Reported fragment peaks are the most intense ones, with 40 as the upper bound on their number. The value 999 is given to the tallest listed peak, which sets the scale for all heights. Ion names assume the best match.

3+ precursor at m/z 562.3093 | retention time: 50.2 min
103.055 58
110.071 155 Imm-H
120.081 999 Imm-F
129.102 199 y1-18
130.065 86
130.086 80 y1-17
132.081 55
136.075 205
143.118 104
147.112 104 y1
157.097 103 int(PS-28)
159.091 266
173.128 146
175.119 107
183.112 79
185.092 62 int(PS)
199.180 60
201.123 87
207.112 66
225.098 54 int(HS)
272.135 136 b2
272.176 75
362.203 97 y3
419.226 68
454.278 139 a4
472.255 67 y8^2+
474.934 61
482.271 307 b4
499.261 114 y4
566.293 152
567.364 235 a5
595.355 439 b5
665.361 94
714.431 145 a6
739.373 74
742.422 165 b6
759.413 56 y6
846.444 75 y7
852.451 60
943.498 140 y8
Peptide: RDPILFPSFIHSQK
Probability: 0.99
Not ruled out: none
Mods: none
Intensity explained: 67%
Bond coverage: 9 of 13
Protein match: Catalase (CAT, P04040)
Species: Homo sapiens
Neutral mass: 1683.906 Da
Peptide ends: one end was not made by the enzyme
Order not fixed by the main ion series: R1-D2, P3-I4, F9-I10, S12-Q13

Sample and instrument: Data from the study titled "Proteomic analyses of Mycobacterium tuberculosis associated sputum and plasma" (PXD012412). Species listed for the study: Mycobacterium tuberculosis and Homo sapiens. Sample details: extract: FASP tryptic digest. The peptides come from proteins digested with trypsin. For these measurements the instrument was Q Exactive and fragmentation was done by HCD.